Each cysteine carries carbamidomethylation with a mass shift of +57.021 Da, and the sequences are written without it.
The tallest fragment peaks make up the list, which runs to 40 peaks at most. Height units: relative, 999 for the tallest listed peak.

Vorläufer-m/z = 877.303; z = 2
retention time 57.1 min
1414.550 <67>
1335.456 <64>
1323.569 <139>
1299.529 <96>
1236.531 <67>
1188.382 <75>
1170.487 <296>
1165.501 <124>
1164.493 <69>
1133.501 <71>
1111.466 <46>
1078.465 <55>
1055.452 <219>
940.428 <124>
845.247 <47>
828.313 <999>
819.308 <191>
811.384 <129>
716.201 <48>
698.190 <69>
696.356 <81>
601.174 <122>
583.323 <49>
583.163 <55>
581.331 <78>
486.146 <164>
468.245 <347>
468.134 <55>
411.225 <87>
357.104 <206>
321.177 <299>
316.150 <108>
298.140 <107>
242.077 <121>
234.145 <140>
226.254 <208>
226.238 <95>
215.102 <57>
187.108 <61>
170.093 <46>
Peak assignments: 234.145 = y2 | 321.177 = y3 | 468.245 = y4 | 581.331 = y5 | 696.356 = y6 | 811.384 = y7 | 940.428 = y8 | 1055.452 = y9 | 1170.487 = y10 | 1299.529 = y11 | 1414.550 = y12 | 242.077 = b3-H3PO4 | 357.104 = b4-H3PO4 | 486.146 = b5-H3PO4 | 601.174 = b6-H3PO4 | 716.201 = b7-H3PO4 | 845.247 = b8-H3PO4 | 1188.382 = b11-H3PO4 | 1335.456 = b12-H3PO4 | 828.313 = parent-H3PO4^2+
Peptide call: GS[Phospho]DDEDDEDDIFSSK
Est. probability: 0.99
Mods: phosphorylation on S2; Calculated mass: 1752.5887 Da; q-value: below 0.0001; Stretches of unproven order: G1-D3, S14-K15

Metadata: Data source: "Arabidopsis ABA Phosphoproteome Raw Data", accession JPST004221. The sample derives from Arabidopsis thaliana. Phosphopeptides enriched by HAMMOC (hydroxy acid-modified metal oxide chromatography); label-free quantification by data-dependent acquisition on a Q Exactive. Digestion protease: trypsin. Fragment spectra were generated by HCD and measured on Q Exactive.